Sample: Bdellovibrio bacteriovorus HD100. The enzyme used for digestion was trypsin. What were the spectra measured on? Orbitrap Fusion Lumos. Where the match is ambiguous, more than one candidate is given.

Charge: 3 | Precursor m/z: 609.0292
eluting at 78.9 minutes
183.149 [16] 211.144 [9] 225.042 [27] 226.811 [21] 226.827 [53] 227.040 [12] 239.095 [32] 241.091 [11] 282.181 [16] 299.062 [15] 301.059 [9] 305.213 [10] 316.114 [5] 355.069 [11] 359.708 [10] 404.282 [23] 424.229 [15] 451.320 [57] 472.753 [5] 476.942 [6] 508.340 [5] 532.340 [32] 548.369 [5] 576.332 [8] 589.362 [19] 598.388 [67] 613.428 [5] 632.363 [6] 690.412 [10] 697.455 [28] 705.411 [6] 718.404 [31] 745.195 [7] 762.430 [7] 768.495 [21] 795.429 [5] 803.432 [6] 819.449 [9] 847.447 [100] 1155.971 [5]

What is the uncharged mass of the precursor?
1824.066 Da, found by subtracting 1.00728 from the m/z and multiplying the difference by 3.

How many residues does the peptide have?
11 residues in total.

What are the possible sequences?
[+304.2071]-VQGEEPLAVFK[+304.2071] (99%)

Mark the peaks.
internal PL-CO = 183.149, internal PL = 211.144, internal PLA = 282.181, whole tag = 305.213, internal GEE = 316.114, b1 = 404.282, y1 = 451.320, b2 = 532.340, b3 = 589.362, y2 = 598.388, a4 = 690.412, y3 = 697.455, b4 = 718.404, y4 = 768.495, a5 = 819.449, b5 = 847.447

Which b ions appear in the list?
b1, b2, b3, b4 and b5.

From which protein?
Small ribosomal subunit protein uS7 (rpsG, Q6MJ12), residues 54 to 64.